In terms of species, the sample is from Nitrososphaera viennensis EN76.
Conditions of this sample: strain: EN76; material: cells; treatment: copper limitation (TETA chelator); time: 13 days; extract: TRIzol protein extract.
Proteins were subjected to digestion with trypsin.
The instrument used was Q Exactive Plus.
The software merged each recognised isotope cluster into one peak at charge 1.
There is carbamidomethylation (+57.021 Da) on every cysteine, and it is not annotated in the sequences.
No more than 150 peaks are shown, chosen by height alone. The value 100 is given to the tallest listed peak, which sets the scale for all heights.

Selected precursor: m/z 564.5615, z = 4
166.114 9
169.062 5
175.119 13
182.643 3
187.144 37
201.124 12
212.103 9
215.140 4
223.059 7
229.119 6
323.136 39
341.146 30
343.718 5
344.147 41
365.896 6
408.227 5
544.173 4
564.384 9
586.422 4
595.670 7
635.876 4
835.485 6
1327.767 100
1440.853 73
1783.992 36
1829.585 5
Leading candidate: EGATLDDILGLKVEDLLERR
Reliability: fairly confident, 90%
Calculated monoisotopic mass: 2254.2169 Da | Matched intensity: 78% | Bond coverage: 7 of 19 | Source protein: Small ribosomal subunit protein uS4 (rps4p, A0A060HHK3) | Stretches of unproven order: E1-L5, D6-I8, L11-D15, L16-E18
Fragment matches: 1327.767 -> y11 | 1440.853 -> y12 | 344.147 -> int(LDD) | 187.144 -> int(TL-CO) | 1783.992 -> y15 | 341.146 -> b4-H2O | 175.119 -> y1 | 201.124 -> int(LD-CO) | 166.114 -> y2++ | 229.119 -> int(LD) | 343.718 -> y5++ | 169.062 -> b2-H2O | 635.876 -> y10++ | 215.140 -> int(TL)